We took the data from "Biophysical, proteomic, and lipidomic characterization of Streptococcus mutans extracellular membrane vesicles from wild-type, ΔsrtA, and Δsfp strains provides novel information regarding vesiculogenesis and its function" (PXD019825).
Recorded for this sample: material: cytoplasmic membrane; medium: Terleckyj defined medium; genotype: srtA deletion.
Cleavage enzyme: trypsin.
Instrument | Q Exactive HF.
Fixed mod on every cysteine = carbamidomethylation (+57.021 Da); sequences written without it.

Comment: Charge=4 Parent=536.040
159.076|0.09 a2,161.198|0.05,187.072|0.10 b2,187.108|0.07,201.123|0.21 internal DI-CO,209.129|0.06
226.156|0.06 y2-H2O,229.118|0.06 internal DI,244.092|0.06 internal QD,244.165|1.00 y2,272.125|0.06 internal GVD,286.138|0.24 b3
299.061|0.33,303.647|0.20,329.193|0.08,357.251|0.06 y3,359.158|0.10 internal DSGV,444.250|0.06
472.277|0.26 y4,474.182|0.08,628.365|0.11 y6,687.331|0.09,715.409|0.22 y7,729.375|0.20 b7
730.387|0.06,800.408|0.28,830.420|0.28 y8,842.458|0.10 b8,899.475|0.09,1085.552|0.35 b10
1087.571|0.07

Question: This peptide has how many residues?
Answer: Residue count: 20.

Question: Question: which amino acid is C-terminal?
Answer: Lysine (K)

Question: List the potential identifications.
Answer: ADVLKSDIQDLLDSGVDIPK - 0.99

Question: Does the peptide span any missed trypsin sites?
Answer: The enzyme failed to cut after K5, giving a count of 1.

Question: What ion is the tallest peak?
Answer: The peak at m/z 244.165 is assigned to y2, which represents the last 2 residues (PK), charge 1+.

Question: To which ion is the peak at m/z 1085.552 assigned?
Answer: The signal at m/z 1085.552 is annotated b10: the first 10 residues (ADVLKSDIQD), charge 1+.

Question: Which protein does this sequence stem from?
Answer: PTS transporter subunit EIIC (IGS65_007030, A0AAX1K1K8), residues 541 to 560; number of other genes with the same peptide: 1.